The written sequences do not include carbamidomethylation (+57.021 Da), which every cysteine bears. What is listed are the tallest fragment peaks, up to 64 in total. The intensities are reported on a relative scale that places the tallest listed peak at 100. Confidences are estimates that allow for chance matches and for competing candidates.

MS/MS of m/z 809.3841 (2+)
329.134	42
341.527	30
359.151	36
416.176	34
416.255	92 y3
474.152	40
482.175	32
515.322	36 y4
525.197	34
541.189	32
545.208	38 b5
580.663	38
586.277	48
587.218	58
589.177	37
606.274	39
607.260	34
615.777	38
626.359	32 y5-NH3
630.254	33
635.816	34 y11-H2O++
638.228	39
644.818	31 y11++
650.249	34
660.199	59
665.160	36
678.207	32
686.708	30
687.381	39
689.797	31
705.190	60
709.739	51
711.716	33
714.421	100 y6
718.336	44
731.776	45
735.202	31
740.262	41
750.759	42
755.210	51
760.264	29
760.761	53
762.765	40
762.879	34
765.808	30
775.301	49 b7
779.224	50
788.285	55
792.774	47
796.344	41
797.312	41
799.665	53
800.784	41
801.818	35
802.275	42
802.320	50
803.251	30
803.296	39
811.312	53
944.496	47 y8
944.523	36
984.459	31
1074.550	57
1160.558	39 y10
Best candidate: EEAQSETEAQVLQR - good, 90%
Molecular formula: C65H108N20O28 | Calculated monoisotopic mass: 1616.7642 Da | Share of listed intensity explained: 18% | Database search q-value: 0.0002

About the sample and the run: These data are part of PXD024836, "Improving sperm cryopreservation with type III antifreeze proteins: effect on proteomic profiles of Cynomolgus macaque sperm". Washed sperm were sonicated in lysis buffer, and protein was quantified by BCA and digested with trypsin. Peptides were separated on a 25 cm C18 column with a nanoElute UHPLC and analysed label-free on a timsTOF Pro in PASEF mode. The peptides result from digestion with trypsin. For these measurements the instrument was timsTOF Pro.